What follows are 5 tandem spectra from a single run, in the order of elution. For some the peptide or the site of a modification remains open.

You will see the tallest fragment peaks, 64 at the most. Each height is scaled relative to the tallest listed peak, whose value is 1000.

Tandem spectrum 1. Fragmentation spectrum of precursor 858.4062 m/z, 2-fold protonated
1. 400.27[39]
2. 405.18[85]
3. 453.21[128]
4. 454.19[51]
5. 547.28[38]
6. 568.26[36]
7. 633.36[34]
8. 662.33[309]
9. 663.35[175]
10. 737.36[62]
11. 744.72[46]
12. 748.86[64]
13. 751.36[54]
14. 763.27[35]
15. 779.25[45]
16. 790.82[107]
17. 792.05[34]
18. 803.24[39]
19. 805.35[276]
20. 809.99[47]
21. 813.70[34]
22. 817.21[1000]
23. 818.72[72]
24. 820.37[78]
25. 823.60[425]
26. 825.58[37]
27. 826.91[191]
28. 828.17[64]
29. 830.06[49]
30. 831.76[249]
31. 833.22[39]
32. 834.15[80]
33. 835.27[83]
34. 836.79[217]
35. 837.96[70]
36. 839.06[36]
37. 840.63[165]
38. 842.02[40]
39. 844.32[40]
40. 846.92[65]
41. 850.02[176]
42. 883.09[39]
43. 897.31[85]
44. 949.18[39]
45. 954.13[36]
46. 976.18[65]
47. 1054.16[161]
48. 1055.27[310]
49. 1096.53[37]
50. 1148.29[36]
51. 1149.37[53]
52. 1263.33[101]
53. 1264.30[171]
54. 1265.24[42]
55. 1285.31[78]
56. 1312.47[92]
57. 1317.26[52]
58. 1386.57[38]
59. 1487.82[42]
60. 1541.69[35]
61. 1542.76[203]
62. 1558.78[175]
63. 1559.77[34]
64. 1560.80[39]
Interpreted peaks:
y3: 453.21
y3 M+1: 454.19
b3: 547.28
b4: 662.33
b4 M+1: 663.35
b5: 763.27
b6: 834.15
precursor-17^2+: 850.02
y9: 1054.16
b9: 1148.29
b10: 1263.33
Assignment: (+229.16)-GLFDTAGQEDYDR (fairly high)
Modifications: a TMT 6/10/11-plex tag on the N-terminus | Monoisotopic mass: 1714.8001 Da | Bonds covered: 6 of 12 | Measured neutral mass: 1714.798 Da

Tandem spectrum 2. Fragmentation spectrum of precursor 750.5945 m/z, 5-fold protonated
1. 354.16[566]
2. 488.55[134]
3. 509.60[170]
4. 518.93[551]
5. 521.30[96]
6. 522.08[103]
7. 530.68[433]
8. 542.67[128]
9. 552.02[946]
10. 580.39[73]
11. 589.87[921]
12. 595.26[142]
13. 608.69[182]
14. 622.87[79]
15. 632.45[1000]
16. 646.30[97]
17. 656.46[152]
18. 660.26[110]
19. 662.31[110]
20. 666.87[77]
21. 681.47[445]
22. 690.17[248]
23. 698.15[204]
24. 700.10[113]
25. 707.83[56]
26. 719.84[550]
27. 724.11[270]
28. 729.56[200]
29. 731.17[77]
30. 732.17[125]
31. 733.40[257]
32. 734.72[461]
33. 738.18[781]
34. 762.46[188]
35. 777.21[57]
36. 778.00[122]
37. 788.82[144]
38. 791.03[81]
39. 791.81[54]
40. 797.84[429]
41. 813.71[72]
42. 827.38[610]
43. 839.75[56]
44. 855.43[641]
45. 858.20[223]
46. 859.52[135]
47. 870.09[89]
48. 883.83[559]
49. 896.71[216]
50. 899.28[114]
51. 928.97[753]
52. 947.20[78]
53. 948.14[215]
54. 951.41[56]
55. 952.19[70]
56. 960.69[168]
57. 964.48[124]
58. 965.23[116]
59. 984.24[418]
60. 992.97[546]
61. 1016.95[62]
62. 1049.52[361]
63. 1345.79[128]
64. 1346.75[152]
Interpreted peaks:
b3^2+: 530.68
y5: 646.30
y14^3+: 662.31
b11^3+: 681.47
y9^2+: 690.17
y10^2+: 733.40
b13^3+: 762.46
y11^2+: 797.84
b8^2+: 827.38
y7: 858.20
b9^2+: 883.83
y14^2+: 992.97
y20^2+: 1345.79
Assignment: (+229.16)-K(+229.16)K(+229.16)N(+0.98)GNYC(+57.02)VLQM(+15.99)DQSYK(+229.16)PDENEVR (very low); (+229.16)-K(+229.16)K(+229.16)NGNYC(+57.02)VLQM(+15.99)DQ(+0.98)SYK(+229.16)PDENEVR (very low); (+229.16)-K(+229.16)K(+229.16)NGNYC(+57.02)VLQM(+15.99)DQSYK(+229.16)PDEN(+0.98)EVR (very low)
Positional isomers that this scan does not fully resolve.
Measured neutral mass: 3747.936 Da

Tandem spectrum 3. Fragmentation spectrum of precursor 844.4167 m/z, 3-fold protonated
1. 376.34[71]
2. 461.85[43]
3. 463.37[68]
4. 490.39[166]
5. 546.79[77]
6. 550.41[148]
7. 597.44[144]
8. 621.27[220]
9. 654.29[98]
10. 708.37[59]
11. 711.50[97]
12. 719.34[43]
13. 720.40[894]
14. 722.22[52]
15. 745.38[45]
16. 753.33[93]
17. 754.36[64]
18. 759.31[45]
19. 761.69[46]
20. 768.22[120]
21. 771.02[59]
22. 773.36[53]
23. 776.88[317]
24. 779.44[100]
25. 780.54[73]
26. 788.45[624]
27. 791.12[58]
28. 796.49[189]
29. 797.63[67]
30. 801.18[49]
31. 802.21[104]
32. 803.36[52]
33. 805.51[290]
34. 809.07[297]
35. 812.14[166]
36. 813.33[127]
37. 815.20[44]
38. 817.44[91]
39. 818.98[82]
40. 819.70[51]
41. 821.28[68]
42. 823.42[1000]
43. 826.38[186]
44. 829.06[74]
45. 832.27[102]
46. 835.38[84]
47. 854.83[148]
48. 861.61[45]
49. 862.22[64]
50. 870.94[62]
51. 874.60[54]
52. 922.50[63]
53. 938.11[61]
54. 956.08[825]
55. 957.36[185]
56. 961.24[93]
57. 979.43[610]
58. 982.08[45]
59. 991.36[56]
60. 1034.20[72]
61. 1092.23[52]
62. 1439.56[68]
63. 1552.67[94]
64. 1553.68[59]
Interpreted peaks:
y1: 376.34
y7^2+: 461.85
y2: 463.37
y8^2+: 490.39
y9^2+: 546.79
y3: 550.41
y4 or b3: 621.27
y5: 708.37
b12-18^2+: 711.50
b12^2+: 720.40
b4: 722.22
b13^2+: 776.88
y15-18^2+: 779.44
y15^2+: 788.45
b14-18^2+: 796.49
b14^2+: 805.51
b5: 809.07
y6: 823.42
b15^2+: 854.83
y16^2+: 862.22
y7: 922.50
y18^2+ or b17^2+: 956.08
y8: 979.43
b18^2+: 991.36
b12: 1439.56
b13: 1552.67
b13 M+1: 1553.68
Assignment: (+229.16)-M(+15.99)EDTSFPSGGNAIGVN(+0.98)SASSK(+229.16) (high)
Modifications: a TMT 6/10/11-plex tag on the N-terminus, oxidation on M1, deamidation on N16 and a TMT 6/10/11-plex tag on K21 | Monoisotopic mass: 2530.2263 Da | Bonds covered: 11 of 20 | Measured neutral mass: 2530.228 Da

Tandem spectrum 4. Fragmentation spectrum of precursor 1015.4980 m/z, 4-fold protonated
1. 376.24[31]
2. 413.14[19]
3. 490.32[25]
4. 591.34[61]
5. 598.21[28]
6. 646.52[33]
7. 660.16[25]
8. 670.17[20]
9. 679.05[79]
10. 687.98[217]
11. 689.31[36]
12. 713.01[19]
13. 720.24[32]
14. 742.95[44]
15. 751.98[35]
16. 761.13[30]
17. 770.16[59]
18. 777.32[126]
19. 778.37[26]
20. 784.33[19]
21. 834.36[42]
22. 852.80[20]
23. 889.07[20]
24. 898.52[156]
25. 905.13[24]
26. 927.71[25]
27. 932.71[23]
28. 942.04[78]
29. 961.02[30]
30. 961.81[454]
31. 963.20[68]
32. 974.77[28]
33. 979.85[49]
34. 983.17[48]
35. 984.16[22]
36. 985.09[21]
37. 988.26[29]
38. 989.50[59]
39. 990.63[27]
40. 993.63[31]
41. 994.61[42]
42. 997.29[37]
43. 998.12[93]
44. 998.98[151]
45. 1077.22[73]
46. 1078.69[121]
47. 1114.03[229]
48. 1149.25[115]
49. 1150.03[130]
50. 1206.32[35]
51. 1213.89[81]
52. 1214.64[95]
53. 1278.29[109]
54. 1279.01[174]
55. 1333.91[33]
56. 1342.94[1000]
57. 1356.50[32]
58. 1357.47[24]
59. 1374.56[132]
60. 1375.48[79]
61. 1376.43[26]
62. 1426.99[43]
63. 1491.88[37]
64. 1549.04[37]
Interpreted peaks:
y1: 376.24
y2: 490.32
y3: 591.34
b4-17: 660.16
y11^2+: 687.98
y4: 720.24
y5: 777.32
y5 M+1: 778.37
b10^2+: 834.36
b11^2+: 898.52
b12^2+: 942.04
b13^2+: 998.98
b14^2+: 1078.69
b15^2+: 1114.03
b16^2+: 1150.03
b17^2+: 1213.89
b18^2+: 1279.01
b19^2+: 1342.94
y11-18: 1356.50
y11-18 M+1: 1357.47
y11: 1374.56
y11 M+1: 1375.48
Assignment: (+229.16)-QTM(+15.99)AEVFEK(+229.16)EQSIC(+57.02)AAEEQPAEDGQGETNK(+229.16) picked at isotope +1 (high)
Modifications: a TMT 6/10/11-plex tag on the N-terminus, oxidation on M3, a TMT 6/10/11-plex tag on K9, carbamidomethylation on C14 and a TMT 6/10/11-plex tag on K30 | Monoisotopic mass: 4056.9501 Da | Bonds covered: 15 of 29 | Measured neutral mass: 4057.963 Da (M+1 peak)

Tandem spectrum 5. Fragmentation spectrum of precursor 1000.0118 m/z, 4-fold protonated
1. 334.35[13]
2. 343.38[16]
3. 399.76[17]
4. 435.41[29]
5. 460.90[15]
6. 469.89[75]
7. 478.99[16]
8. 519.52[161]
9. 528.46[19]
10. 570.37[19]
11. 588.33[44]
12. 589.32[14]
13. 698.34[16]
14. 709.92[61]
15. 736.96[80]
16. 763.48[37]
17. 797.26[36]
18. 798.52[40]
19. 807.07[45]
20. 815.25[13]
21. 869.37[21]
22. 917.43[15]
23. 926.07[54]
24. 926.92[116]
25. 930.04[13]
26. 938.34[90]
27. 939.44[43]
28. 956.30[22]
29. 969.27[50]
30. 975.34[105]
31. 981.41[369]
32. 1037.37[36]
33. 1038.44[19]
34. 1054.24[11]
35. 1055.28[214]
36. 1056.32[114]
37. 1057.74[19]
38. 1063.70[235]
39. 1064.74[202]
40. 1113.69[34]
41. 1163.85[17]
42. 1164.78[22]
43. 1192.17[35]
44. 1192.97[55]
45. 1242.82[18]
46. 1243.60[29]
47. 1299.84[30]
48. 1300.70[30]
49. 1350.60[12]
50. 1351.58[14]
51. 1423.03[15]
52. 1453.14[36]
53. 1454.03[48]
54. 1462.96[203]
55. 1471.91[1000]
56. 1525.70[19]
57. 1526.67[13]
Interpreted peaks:
b4: 588.33
b4 M+1: 589.32
y16-18^3+: 736.96
b6: 798.52
b7: 869.37
b18-18^2+ or b18-17^2+: 926.92
b8-18: 938.34
b8-18 M+1: 939.44
b19-18^2+ or y24-18^3+: 975.34
y24^3+: 981.41
y16^2+: 1113.69
y18^2+: 1192.97
y19^2+: 1243.60
Assignment: (+229.16)-TVGTPIASVPGSTNTGTVPGSEK(+229.16)DSDSMETEEK(+229.16) picked at isotope +1 (low); (+229.16)-TVGTPIASVPGSTN(+0.98)TGTVPGSEK(+229.16)DSDSMETEEK(+229.16) (very low)
The 1 Da shift has two readings: isotope or deamidation.
Measured neutral mass: 3996.018 Da (M+1 peak)

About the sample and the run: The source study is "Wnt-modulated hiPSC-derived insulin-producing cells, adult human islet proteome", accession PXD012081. The sample was sourced from Homo sapiens. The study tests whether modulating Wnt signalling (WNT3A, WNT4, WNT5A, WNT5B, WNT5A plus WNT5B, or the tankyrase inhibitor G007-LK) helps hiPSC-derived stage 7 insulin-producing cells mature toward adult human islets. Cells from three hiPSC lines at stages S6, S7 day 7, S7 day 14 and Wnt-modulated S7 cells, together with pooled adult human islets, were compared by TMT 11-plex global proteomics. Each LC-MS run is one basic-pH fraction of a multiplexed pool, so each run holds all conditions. Conditions of this sample: run type: fraction series; material: hiPSC-derived pancreatic endocrine cells and adult pancreatic islets (mixed in TMT pool); extract: basic pH reversed-phase peptide fraction. Proteins were subjected to digestion with trypsin. These are CID spectra acquired on Orbitrap Fusion. Expect fragment mass errors of up to 0.5 m/z.